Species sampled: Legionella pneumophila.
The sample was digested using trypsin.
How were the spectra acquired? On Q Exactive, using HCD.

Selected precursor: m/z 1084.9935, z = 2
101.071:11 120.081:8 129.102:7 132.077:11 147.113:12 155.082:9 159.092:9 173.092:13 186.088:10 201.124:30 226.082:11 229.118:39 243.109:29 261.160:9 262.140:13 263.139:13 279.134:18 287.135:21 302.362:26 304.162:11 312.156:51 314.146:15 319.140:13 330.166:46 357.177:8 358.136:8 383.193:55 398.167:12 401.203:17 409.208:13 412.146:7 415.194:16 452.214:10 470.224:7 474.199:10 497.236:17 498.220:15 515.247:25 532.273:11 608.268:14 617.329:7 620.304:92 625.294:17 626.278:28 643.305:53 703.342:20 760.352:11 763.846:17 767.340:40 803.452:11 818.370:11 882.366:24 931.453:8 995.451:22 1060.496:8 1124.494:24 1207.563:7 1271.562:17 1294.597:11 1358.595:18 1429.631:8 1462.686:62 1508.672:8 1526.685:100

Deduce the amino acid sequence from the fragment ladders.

The precursor at m/z 1084.9935 with charge 2+ has a neutral mass of 2167.972 Da.

y series, C-terminal residue first, counted from water plus a proton (19.018):
y1 147.113: +128.095 = K
y2 262.140: +115.027 = D
y3 409.208: +147.068 = F
y5 620.304: +211.096 = maybe N + P; order not shown
y6 767.340: +147.036 = M(+15.99)
y7 882.366: +115.026 = D
y8 995.451: +113.085 = L/I
y9 1124.494: +129.043 = E
y10 1271.562: +147.068 = F
y11 1358.595: +87.033 = S
y12 1429.631: +71.036 = A
y13 1526.685: +97.054 = P
MH+ - last y ion: 642.29 = a gap that this step does not resolve

b ions in order from the N-terminus, measured from a proton (1.007):
b2 229.118: +228.111 = maybe D + L/I, or E + V, or M + P; order not shown
b3 330.166: +101.048 = T
b4 401.203: +71.037 = A
b5 515.247: +114.044 = N
b6 643.305: +128.058 = Q

These steps get as far as {228.111}TANQPASFELDM(ox){211.096}FDK, leaving the gaps open. Each L may be isoleucine.

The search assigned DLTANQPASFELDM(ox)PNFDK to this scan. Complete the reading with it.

DL weighs 228.111, for the gap of 228.111.
PN weighs 211.096, for the gap of 211.096.
Total: 2167.973 Da calculated, 2167.972 Da from the precursor.

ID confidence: 0.99
Assigned peaks: 147.113 y1 | 262.140 y2 | 409.208 y3 | 620.304 y5 | 767.340 y6 | 882.366 y7 | 995.451 y8 | 1124.494 y9 | 1271.562 y10 | 1358.595 y11 | 1429.631 y12 | 1526.685 y13 | 763.846 y13²⁺ | 229.118 b2 | 330.166 b3 | 401.203 b4 | 515.247 b5 | 643.305 b6 | 129.102 y1-H2O | 703.342 y6-CH4SO | 818.370 y7-CH4SO | 931.453 y8-CH4SO | 1060.496 y9-CH4SO | 1207.563 y10-CH4SO | 1294.597 y11-CH4SO | 1462.686 y13-CH4SO | 1508.672 y13-H2O | 312.156 b3-H2O | 383.193 b4-H2O | 497.236 b5-H2O | 498.220 b5-NH3 | 625.294 b6-H2O | 626.278 b6-NH3 | 201.124 a2 | 155.082 internal TA-H2O | 173.092 internal TA | 186.088 internal AN | 243.109 internal NQ | 287.135 internal TAN | 314.146 internal ANQ | 415.194 internal TANQ | 474.199 internal PNFD | 101.071 imm Q | 120.081 imm F